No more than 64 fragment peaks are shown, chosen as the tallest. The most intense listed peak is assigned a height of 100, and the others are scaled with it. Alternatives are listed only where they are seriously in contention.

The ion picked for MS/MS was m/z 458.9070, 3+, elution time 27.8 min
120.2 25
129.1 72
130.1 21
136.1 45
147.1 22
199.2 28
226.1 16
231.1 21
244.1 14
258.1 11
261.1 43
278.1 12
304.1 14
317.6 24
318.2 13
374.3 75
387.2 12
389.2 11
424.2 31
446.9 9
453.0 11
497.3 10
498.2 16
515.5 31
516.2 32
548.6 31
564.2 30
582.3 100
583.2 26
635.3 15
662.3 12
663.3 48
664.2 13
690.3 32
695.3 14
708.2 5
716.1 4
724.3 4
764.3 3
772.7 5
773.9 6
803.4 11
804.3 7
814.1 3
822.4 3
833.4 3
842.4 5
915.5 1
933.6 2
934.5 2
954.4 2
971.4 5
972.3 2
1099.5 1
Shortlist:
#1 QFKEFLGTYNK, almost certain, 99%
Modifications: none
Calculated monoisotopic mass: 1373.6980 Da
Precursor error: +0.9 ppm
Matched intensity: 48%
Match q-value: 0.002
Protein: Mitochondrial import inner membrane translocase subunit Tim9 (Timm9, Q9WV98)
Neutral mass: 1373.699 Da
Residues the ladder does not order: Q1-F2, G7-T8
Ion assignments:
120.2 25 immonium F
129.1 72 y1-H2O
130.1 21 none
136.1 45 immonium Y
147.1 22 y1
199.2 28 none
226.1 16 none
231.1 21 none
244.1 14 y2-NH3
258.1 11 b2-H2O
261.1 43 y2
278.1 12 none
304.1 14 none
317.6 24 none
318.2 13 none
374.3 75 none
387.2 12 b3-NH3
389.2 11 none
424.2 31 y3
446.9 9 none
453.0 11 precursor-H2O+++
497.3 10 none
498.2 16 none
515.5 31 none
516.2 32 b4-NH3
548.6 31 none
564.2 30 none
582.3 100 y5
583.2 26 y5 iso1
635.3 15 none
662.3 12 b5-H2O
663.3 48 none
664.2 13 none
690.3 32 none
695.3 14 y6
708.2 5 none
716.1 4 none
724.3 4 none
764.3 3 none
772.7 5 none
773.9 6 none
803.4 11 none
804.3 7 none
814.1 3 none
822.4 3 a7
833.4 3 b7-NH3
842.4 5 y7
915.5 1 none
933.6 2 none
934.5 2 b8-NH3
954.4 2 none
971.4 5 y8
972.3 2 y8 iso1
1099.5 1 y9

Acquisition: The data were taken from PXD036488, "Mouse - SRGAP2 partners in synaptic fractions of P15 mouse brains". Species: Mus musculus. Enzyme: trypsin. Acquisition: HCD on Orbitrap Fusion. Fragment m/z values are accurate only to about 0.5.